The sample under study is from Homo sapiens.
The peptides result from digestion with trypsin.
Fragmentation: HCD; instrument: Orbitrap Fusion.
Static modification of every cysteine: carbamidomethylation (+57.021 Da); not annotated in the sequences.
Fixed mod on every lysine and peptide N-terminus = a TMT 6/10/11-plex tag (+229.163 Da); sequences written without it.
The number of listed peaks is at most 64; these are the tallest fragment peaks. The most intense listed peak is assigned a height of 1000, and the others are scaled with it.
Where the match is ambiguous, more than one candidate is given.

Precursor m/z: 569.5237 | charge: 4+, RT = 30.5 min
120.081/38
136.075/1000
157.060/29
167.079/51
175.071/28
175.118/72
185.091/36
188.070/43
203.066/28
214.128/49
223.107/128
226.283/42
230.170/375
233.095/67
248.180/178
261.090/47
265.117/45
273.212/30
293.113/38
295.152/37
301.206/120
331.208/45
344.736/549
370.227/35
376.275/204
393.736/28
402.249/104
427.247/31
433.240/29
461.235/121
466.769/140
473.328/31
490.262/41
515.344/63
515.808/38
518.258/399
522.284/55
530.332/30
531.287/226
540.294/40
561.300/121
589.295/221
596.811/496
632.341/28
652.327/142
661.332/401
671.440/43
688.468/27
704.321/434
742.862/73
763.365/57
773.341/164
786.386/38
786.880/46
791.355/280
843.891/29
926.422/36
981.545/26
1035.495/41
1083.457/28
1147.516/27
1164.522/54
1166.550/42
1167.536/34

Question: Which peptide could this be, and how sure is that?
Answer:
1. ACGADSYEMEEDGVRK | 0.99

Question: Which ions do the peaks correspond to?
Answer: Imm-Y 136.075, internal DS-CO 175.071, internal DS 203.066, tag ion 230.170, internal EM-CO 233.095, internal EM 261.090, internal YE-CO 265.117, a1 273.212, internal YE 293.113, b1 301.206, y4++ 344.736, y1 376.275, y5-NH3++ 393.736, y5++ 402.249, a2 433.240, b2 461.235, y6++ 466.769, a3 490.262, y2-NH3 515.344, b3 518.258, y7-H2O++ 522.284, y7++ 531.287, a4 561.300, b4 589.295, y8++ 596.811, y9-H2O++ 652.327, y9++ 661.332, y4-NH3 671.440, y4 688.468, b5 704.321, y10++ 742.862, b6-H2O 773.341, y11++ 786.386, b6 791.355, y12++ 843.891, b8 1083.457

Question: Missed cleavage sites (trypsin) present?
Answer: Yes: after R15 (1 in all).

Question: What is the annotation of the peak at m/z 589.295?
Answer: The ion b4 gives the peak at m/z 589.295; it corresponds to the first 4 residues (ACGA), charge 1+.

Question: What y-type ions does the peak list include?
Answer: y1, y4, y5, y6, y7, y8, y9, y10, y11 and y12.